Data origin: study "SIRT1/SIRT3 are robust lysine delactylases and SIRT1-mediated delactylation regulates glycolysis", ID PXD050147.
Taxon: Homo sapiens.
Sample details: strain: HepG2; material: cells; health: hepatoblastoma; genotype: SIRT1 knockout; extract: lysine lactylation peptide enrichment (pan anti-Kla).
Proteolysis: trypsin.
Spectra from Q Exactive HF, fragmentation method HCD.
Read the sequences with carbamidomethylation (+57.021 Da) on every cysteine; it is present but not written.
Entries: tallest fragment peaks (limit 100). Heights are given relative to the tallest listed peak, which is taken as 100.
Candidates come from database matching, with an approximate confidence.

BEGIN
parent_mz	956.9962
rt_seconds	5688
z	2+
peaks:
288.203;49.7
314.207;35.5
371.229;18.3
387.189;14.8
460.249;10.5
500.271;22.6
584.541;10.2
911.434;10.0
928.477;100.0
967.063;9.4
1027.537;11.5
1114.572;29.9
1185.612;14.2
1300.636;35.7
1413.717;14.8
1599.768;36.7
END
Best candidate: LK[+72.0211]GEIDASVPELEGDLR
Estimated confidence: moderate, 75%
Other possibilities: something else, very weak, 25%
Observed mass: 1911.978 Da
Annotation: y2 (288.203), b2 (314.207), b3 (371.229), internal-K[+72.0211]GE (387.189), y4 (460.249), b4 (500.271), y8 (928.477), y9 (1027.537), y10 (1114.572), y11 (1185.612), y12 (1300.636), y13 (1413.717), y15 (1599.768)